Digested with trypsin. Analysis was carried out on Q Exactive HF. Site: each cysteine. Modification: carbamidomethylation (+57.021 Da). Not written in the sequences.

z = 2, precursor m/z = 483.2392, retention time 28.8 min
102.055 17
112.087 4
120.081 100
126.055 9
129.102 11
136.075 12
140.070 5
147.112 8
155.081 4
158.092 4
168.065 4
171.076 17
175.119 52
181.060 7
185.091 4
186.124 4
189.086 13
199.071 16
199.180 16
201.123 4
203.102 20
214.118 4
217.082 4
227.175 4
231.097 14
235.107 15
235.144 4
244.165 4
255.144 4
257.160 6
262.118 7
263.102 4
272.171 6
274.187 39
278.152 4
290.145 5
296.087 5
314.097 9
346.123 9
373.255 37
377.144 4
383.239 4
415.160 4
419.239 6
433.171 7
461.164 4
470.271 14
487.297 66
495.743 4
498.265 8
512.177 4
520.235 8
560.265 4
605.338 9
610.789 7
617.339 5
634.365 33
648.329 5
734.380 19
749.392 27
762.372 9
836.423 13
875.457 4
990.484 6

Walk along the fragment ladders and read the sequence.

Given a precursor m/z of 483.2392 and a charge of 2+, the neutral mass equals 964.464 Da.

y ladder, read from the C-terminal end, beginning with water plus a proton (19.018):
y1 175.119: +156.101 = R
y2 274.187: +99.068 = V
y3 373.255: +99.068 = V
y4 487.297: +114.042 = N
y5 634.365: +147.068 = F
y6 749.392: +115.027 = D
y7 836.423: +87.031 = S
MH+ exceeds the last y ion by 129.05, corresponding to E

The peptide matched here is ESDFNVVR; its mass is calculated as 964.461 Da.

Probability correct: 0.99
Matched peaks: 102.06 a1, 112.09 immonium R-NH3, 120.08 immonium F, 158.09 y1-NH3, 175.12 y1, 186.12 internal-NV-CO, 189.09 a2, 199.07 b2-H2O, 214.12 internal-NV, 217.08 b2, 235.11 internal-DF-CO, 257.16 y2-NH3, 262.12 internal-FN, 263.10 internal-DF, 274.19 y2, 314.10 b3-H2O, 373.26 y3, 377.14 internal-DFN, 461.16 b4-H2O, 470.27 y4-NH3, 487.30 y4, 617.34 y5-NH3, 634.37 y5, 749.39 y6, 836.42 y7
Looks chimeric with: LLTEDLNKTEDR (3+, m/z 482.92): 227.18 b2, 290.15 y2, 520.24 y4, 648.33 y5, 762.37 y6, 875.46 y7, 990.48 y8